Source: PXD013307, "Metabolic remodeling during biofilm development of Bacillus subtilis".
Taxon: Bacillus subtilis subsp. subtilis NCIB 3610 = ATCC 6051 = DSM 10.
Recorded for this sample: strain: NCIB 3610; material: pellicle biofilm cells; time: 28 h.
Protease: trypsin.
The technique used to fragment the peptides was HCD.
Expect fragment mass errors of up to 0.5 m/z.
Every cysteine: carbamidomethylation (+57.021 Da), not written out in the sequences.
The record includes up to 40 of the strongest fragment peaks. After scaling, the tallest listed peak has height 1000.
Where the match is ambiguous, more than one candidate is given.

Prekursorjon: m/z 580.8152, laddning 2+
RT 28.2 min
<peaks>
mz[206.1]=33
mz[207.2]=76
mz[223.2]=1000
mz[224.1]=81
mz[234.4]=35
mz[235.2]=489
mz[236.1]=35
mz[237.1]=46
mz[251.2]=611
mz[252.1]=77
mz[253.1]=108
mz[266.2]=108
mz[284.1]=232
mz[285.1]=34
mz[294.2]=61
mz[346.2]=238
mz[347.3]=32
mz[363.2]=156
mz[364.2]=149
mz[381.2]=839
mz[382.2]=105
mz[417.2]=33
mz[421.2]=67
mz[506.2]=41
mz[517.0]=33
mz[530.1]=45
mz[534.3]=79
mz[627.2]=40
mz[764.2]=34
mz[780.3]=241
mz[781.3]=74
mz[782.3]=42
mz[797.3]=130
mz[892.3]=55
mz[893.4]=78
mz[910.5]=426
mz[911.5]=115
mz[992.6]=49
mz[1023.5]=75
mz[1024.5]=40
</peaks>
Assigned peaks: 223.2 = a2, 251.2 = b2, 266.2 = y2-H2O, 284.1 = y2, 346.2 = b3-H2O, 363.2 = y3-H2O, 381.2 = y3, 382.2 = y3 M+1, 421.2 = b4, 506.2 = a5, 534.3 = b5, 627.2 = y5, 780.3 = b7, 781.3 = b7 M+1, 797.3 = y7, 893.4 = y8-NH3, 910.5 = y8, 911.5 = y8 M+1, 1023.5 = y9, 1024.5 = y9 M+1
Suggested sequence: HIIGLMDPHK
Est. probability: 0.99
Alternatives: none close
Modified residues: none
Monoisotopic mass: 1159.6172 Da
Precursor error: -1.2 ppm
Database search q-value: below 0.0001
Protein: ABC-type transporter ATP-binding protein EcsA (ecsA, P55339)
Residues: 48-57
Observed mass: 1159.616 Da